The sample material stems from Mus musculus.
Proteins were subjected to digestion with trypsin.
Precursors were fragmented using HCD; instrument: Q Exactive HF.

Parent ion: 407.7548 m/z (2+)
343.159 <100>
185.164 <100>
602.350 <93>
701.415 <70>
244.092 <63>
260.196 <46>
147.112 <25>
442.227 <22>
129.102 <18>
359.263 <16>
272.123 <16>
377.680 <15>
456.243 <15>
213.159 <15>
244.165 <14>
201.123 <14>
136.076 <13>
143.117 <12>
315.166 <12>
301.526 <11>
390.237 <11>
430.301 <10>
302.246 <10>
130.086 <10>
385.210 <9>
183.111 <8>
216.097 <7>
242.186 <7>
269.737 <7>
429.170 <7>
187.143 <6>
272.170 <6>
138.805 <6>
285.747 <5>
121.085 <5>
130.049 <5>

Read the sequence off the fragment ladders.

The uncharged mass of the precursor at m/z 407.7548 (2+) is 813.495 Da.

y series from the C-terminal end, starting value H2O + H+ (19.018):
y1 147.112: +128.094 = K
y2 260.196: +113.084 = L/I
y3 359.263: +99.067 = V
y4 430.301: +71.038 = A
y5 602.350: +172.049 = D(+57.02)
y6 701.415: +99.065 = V
Final y -> MH+: 113.09 = L/I

The b ladder begins at 1.007 (a proton) and is read from the N-terminus:
b2 213.159: +212.152 = a gap that could be L/I + V
b3 385.210: +172.051 = D(+57.02)
b4 456.243: +71.033 = A
Step from the last b ion to MH+ less water: 340.25 = a stretch that the mass alone does not identify

Assigned peptide IVD(+57.02)AVIK, theoretical mass 813.496 Da. Caveat: nothing in these steps tells L from I.

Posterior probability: 90%
What each peak is: y1 147.11, y2 260.20, y3 359.26, y4 430.30, y5 602.35, y6 701.42, b2 213.16, b3 385.21, b4 456.24, y1-18 129.10, y1-17 130.09, y2-18 242.19, a2 185.16, int. D(+57.02)A-28 216.10, int. D(+57.02)A 244.09, int. VD(+57.02) 272.12, int. VD(+57.02)A 343.16, int. VD(+57.02)AV 442.23